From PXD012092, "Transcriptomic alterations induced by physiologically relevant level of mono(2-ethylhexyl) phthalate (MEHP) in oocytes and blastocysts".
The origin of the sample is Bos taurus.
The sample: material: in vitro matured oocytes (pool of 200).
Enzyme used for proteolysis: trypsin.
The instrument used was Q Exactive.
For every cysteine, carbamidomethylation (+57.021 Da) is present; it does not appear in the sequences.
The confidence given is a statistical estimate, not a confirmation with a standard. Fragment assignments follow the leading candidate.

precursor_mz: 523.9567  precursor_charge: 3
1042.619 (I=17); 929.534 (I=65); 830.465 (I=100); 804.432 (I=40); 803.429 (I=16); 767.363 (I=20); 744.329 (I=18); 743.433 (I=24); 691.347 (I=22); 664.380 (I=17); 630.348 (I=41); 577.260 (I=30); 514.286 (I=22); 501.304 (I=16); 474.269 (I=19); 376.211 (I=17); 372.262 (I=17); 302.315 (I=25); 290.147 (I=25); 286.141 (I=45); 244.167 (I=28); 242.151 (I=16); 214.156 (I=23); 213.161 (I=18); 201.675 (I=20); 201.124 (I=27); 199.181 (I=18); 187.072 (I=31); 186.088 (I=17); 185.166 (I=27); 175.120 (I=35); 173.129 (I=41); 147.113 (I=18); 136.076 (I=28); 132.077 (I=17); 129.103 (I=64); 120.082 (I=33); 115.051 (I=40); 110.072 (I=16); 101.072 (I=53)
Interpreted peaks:
147.11  y(1)
244.17  y(2)
372.26  y(3)
501.30  y(4)
630.35  y(5)
743.43  y(6)
830.47  y(7)
929.53  y(8)
1042.62  y(9)
664.38  y(12)++
115.05  b(2)
129.10  y(1)-H2O
242.15  y(4)-H2O++
286.14  GEV internal
101.07  Imm-Q
Peptide call: GGQGEVIVSIEEKPK, probability 99%
Calculated monoisotopic mass: 1568.8410 Da | Error: +4.6 ppm | Intensity explained: 48% | Bonds covered: 11 of 14 | Protein: Nuclear autoantigenic sperm protein (NASP, Q2T9P4) | Residues: 258-272 | Species: Bos taurus | Order taken from the database: G4-V6